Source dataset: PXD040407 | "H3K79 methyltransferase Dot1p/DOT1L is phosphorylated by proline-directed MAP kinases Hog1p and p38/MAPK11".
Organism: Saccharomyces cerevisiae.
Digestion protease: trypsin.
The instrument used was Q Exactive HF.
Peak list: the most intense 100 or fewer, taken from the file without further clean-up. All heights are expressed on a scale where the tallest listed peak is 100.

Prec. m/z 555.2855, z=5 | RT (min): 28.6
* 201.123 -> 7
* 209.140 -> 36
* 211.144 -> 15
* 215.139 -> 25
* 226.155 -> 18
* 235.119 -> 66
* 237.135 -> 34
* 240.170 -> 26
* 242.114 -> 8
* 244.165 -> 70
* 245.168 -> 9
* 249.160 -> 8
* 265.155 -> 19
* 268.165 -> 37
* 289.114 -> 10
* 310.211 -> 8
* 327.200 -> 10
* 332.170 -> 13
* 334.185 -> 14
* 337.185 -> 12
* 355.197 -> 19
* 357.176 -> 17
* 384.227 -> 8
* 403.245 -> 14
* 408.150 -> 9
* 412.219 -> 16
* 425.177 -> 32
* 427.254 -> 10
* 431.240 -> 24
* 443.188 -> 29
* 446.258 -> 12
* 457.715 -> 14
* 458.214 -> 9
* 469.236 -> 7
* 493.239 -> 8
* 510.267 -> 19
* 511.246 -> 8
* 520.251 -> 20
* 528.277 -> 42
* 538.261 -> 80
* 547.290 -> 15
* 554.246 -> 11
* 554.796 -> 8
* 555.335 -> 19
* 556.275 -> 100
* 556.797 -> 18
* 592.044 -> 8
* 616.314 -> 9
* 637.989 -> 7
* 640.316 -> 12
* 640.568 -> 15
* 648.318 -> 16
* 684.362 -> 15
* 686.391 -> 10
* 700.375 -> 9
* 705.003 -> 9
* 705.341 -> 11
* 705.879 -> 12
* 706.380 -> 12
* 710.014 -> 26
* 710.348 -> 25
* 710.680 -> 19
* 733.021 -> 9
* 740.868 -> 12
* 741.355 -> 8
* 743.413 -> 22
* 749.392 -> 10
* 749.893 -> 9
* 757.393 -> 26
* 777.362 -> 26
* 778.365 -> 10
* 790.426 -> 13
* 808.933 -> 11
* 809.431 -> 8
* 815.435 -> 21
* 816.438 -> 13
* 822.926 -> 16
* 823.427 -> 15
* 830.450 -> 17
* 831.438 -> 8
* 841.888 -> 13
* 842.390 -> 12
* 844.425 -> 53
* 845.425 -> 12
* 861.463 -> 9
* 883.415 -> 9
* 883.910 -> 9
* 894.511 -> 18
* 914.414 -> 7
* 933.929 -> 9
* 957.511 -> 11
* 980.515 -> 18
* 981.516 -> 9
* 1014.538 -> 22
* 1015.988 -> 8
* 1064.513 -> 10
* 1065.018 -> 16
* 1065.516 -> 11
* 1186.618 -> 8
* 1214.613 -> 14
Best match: TLPPHVPSLTNRPVDSFHESDTTPK
Estimated probability: 90%
Chemical formula: C122H190N34O40
Monoisotopic mass: 2771.3879 Da
Explained intensity: 19%
From protein: Myosin tail region-interacting protein MTI1 (BBC1, P47068)
Stretches of unproven order: T1-L2, P3-V6, S8-F17, S20-D21, P24-K25
Peak labels: 215.139 b2; 226.155 y2-H2O; 244.165 y2; 245.168 y2 M+1; 327.200 y3-H2O; 446.258 y4; 457.715 y8^2; 458.214 y8^2 M+1; 648.318 y6; 710.014 y19^3; 710.348 y19^3 M+1; 710.680 y19^3 M+2; 777.362 y7; 778.365 y7 M+1; 914.414 y8; 1015.988 y18^2; 1064.513 y19^2; 1065.018 y19^2 M+1; 1065.516 y19^2 M+2